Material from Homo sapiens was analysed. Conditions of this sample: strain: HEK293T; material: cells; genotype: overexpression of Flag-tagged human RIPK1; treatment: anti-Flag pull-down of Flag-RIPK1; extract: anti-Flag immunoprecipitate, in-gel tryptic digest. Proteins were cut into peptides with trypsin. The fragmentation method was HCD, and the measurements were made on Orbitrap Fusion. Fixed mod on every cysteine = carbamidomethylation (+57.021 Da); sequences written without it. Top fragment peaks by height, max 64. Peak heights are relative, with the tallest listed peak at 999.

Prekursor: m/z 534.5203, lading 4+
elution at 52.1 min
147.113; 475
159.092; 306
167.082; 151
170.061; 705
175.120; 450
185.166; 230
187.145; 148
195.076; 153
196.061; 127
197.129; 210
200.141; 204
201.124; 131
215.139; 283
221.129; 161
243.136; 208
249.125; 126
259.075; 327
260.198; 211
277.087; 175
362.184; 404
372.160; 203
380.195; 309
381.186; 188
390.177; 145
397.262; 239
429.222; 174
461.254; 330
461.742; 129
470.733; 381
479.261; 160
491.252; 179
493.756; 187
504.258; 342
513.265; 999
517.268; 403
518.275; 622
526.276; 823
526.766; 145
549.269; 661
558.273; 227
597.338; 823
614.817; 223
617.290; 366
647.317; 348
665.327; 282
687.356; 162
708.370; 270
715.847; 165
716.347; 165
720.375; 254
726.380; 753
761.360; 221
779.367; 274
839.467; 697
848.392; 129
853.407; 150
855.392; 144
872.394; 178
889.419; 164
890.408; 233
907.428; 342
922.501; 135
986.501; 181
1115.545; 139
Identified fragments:
147.11 y1 +K
260.20 y2 +L
397.26 y3 +H
597.34 y5 +AE
726.38 y6 +E
839.47 y7 +L
986.50 y8 +M(ox)
493.76 y8(2+)
1115.55 y9 +E
558.27 y9(2+)
614.82 y10(2+) +I
243.14 b2 +EL
380.20 b3 +H
479.26 b4 +V
665.33 b6 +GE
779.37 b7 +N
907.43 b8 +Q
708.37 y6-18
922.50 y8-64
526.28 y9-64(2+)
549.27 y9-18(2+)
362.18 b3-18
461.25 b4-18
518.28 b5-18
647.32 b6-18
761.36 b7-18
381.19 b7-18(2+)
889.42 b8-18
890.41 b8-17
215.14 a2
259.08 int EM(ox)-18
277.09 int EM(ox)
Assignment: ELHVGENQIEM(ox)LEAEHLK
Estimated probability: 99%
PTMs: oxidation on M11
Source protein: Leucine-rich repeat-containing protein 40 (LRRC40, Q9H9A6)
Location: 269-286
Organism: Homo sapiens